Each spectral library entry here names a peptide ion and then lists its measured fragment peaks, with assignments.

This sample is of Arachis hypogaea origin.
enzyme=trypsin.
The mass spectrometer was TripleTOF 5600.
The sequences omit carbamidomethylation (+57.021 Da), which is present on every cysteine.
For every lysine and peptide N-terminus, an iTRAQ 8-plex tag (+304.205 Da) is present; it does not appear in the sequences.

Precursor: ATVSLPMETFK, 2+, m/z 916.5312
138.0631 4
141.0983 4
143.1107 5
145.1115 3
161.1156 4
163.1055 3
186.0818 3
201.1868 8
204.0903 5
219.2000 8
221.1960 5
259.0998 6
305.2151 7 tag ion
376.2446 8 b1
376.2589 8
451.3166 11 y1
459.2882 4 b2-H2O
477.2926 7 b2
558.3527 4 b3-H2O
576.3624 8 b3
645.3843 6 b4-H2O
663.3665 4
663.4016 6 b4
759.4705 4
776.4893 12 b5
781.4315 3
821.4440 3
844.4415 4
907.4958 3
952.4903 3
1056.5486 16
1056.5972 3
1208.5906 4
1256.6538 7
1256.7098 4 y8
1331.6487 3
1355.7601 4 y9
1456.8065 4 y10
1832.0209 100
1832.0790 29
Est. probability: 0.99

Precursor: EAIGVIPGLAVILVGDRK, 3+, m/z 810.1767
136.0761 20
138.0389 27
155.0821 23
175.1192 18
201.1824 54
219.1931 40
255.0872 36
268.1660 40 int IPG
305.2092 25 tag ion
339.2041 54
362.2348 22
418.2069 20
434.2485 84 b1
438.2675 23 int PGLAV
451.3154 33 y1
505.2870 81 b2
520.3160 29
548.2958 33
548.3158 30
607.4269 28 y2
618.3815 20 b3
619.3909 22
647.3766 32
647.3979 30 a4
675.3707 30
675.3931 53 b4
675.4119 40
774.4431 42
774.4717 76 b5
779.4629 29 y4
878.5086 20
878.5545 18
887.5276 53
887.5551 43 b6
991.6041 40 y6
1104.6840 20 y7
1194.6271 20
1444.8785 18 y11
1541.9767 36 y12
2428.4993 100 parent
Est. probability: 0.99

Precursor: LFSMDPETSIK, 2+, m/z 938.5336
110.0745 30
141.0924 19
143.1057 29
145.1086 24
147.1098 23
163.1105 22
201.1856 54
219.1850 20
219.1964 37
221.1996 21
305.2111 37 tag ion
418.2863 40 b1
418.3161 17
451.3164 100 y1
533.3234 20
537.3658 18 a2
565.3513 17 b2
565.3846 31
594.3165 17
595.3111 19
665.3369 20
699.3392 17
765.4549 21
864.5541 17
889.4979 20
898.4569 73 b5
898.4740 34
898.4867 30
898.5104 21
899.4458 25
966.4435 56
978.5379 22
978.5511 23
978.5732 99 y6
978.6101 34
1124.5365 21 b7
1149.6479 30
1224.6361 21 y8
1311.6556 23 y9
1458.7208 21 y10
Est. probability: 0.99